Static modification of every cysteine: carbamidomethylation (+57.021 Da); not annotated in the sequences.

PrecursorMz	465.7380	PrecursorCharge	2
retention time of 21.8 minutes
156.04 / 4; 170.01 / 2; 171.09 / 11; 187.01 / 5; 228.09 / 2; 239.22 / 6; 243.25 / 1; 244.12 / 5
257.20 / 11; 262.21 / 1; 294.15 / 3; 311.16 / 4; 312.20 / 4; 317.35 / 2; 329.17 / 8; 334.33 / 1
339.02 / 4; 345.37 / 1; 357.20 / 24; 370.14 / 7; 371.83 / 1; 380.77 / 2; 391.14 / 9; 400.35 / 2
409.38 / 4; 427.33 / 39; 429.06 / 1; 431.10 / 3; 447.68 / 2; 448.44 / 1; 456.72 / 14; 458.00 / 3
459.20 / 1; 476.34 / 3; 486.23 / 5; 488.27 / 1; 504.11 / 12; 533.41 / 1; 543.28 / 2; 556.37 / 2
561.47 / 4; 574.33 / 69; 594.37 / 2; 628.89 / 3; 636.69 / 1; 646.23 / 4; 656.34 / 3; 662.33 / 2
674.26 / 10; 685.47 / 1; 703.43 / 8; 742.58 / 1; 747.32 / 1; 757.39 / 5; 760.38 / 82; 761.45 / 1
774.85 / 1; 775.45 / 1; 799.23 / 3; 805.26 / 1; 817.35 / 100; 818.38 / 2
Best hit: IGGEFGITH
Estimated confidence: firm, 99%
Mods: none
Precursor mass error: +0.8 ppm
Matched intensity: 83%
Observed mass: 929.461 Da
Residues whose order the peaks leave open: none
Marked peaks: 156.04 [y1]; 171.09 [b2]; 239.22 [y2-H2O]; 257.20 [y2]; 329.17 [a4]; 357.20 [b4]; 370.14 [y3]; 427.33 [y4]; 456.72 [parent-H2O²⁺]; 476.34 [a5]; 486.23 [b5-H2O]; 504.11 [b5]; 543.28 [b6-H2O]; 561.47 [b6]; 574.33 [y5]; 656.34 [b7-H2O]; 674.26 [b7]; 703.43 [y6]; 757.39 [b8-H2O]; 760.38 [y7]; 761.45 [y7 13C]; 817.35 [y8]; 818.38 [y8 13C]

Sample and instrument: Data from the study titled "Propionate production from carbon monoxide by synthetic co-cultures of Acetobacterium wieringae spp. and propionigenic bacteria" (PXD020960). The study's record names Acetobacterium wieringae and Anaerotignum neopropionicum DSM 3847. Sample details: strain: Acetobacterium wieringae strain JM + Anaerotignum neopropionicum DSM 3847; material: cell pellet; treatment: carbon monoxide with 20 mM acetate; medium: basal medium with 1 mM formate, 0.1 g/L yeast extract, 20 mM acetate, CO/N2/CO2 (50:30:20) headspace; time: day 4; extract: SDS lysate, in-gel trypsin digest; fraction: gel slice 2. The peptides come from proteins digested with trypsin. Which instrument and fragmentation? LTQ Orbitrap and CID. Expect fragment mass errors of up to 0.5 m/z.